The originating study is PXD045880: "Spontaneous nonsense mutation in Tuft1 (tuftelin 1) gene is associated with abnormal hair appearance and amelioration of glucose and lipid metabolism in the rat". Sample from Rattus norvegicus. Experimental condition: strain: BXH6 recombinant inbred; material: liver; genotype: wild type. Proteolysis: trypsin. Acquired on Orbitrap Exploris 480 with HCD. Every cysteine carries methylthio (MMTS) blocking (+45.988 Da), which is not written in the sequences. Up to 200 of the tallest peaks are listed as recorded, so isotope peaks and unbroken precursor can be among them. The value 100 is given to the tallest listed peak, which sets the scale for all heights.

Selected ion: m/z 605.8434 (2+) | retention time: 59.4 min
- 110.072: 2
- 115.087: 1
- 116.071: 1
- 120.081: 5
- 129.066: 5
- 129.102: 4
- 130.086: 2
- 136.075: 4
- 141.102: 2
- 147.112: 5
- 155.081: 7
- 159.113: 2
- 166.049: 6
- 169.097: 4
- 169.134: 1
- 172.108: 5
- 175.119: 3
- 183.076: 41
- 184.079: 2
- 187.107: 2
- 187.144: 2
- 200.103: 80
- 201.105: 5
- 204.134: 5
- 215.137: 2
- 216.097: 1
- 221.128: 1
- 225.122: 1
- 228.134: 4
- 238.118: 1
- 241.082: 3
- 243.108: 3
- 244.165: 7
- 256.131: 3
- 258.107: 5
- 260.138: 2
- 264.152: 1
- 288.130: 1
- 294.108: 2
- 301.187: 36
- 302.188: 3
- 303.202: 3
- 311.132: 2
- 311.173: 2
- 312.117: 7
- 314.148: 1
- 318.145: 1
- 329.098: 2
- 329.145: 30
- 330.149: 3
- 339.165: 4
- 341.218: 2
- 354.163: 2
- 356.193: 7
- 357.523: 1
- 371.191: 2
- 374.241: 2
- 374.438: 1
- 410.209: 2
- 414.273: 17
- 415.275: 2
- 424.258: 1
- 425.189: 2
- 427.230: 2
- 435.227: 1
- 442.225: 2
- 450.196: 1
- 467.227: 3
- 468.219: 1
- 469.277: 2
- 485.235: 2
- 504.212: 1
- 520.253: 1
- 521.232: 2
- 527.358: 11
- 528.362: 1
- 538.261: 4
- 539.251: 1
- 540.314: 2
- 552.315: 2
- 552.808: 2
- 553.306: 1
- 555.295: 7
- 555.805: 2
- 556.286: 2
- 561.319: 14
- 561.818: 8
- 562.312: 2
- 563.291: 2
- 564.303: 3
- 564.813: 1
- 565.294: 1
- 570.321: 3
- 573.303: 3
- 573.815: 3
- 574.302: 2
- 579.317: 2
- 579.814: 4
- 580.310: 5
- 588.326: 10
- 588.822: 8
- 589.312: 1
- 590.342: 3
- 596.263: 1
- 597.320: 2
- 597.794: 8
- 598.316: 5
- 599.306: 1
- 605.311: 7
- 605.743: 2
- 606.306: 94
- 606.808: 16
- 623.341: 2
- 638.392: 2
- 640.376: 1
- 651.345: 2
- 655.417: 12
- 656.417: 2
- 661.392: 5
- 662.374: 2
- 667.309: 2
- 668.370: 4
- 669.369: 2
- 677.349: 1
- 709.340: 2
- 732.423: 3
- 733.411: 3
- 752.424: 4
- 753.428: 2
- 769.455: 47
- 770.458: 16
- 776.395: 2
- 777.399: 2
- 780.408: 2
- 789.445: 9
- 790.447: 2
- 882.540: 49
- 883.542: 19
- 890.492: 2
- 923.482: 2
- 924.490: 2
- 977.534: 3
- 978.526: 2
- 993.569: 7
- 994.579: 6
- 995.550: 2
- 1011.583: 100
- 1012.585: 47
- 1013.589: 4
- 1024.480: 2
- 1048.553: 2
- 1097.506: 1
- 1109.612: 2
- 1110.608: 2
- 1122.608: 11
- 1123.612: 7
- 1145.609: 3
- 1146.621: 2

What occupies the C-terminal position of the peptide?
Lysine, symbol K.

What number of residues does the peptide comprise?
The peptide has 11 residues.

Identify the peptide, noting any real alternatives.
AQELNQLLGPK
Estimated probability: 99%
Alternative assignments: none in contention

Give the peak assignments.
147.112 [y1] | 244.165 [y2] | 301.187 [y3] | 414.273 [y4] | 527.358 [y5] | 655.417 [y6] | 769.455 [y7] | 882.540 [y8] | 1011.583 [y9] | 570.321 [y10(2+)] | 200.103 [b2] | 329.145 [b3] | 442.225 [b4] | 129.102 [y1-18] | 130.086 [y1-17] | 638.392 [y6-17] | 752.424 [y7-17] | 993.569 [y9-18] | 1122.608 [y10-17] | 561.319 [y10-18(2+)] | 183.076 [b2-17] | 311.132 [b3-18] | 312.117 [b3-17] | 538.261 [b5-18] | 539.251 [b5-17] | 667.309 [b6-17] | 172.108 [a2] | 597.320 [precursor-17(2+)] | 155.081 [internal GP] | 228.134 [internal LN] | 243.108 [internal NQ] | 258.107 [internal QE] | 356.193 [internal LNQ] | 371.191 [internal QEL] | 469.277 [internal LNQL] | 485.235 [internal QELN] | 184.079 [b2-17 isotope] | 201.105 [b2 isotope] | 302.188 [y3 isotope] | 330.149 [b3 isotope] | 415.275 [y4 isotope] | 528.362 [y5 isotope] | 561.818 [y10-18(2+) isotope] | 656.417 [y6 isotope] | 753.428 [y7-17 isotope] | 770.458 [y7 isotope] | 883.542 [y8 isotope] | 994.579 [y9-18 isotope] | 1012.585 [y9 isotope] | 1013.589 [y9 2nd isotope] | 1123.612 [y10-17 isotope]

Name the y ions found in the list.
y1, y2, y3, y4, y5, y6, y7, y8, y9 and y10.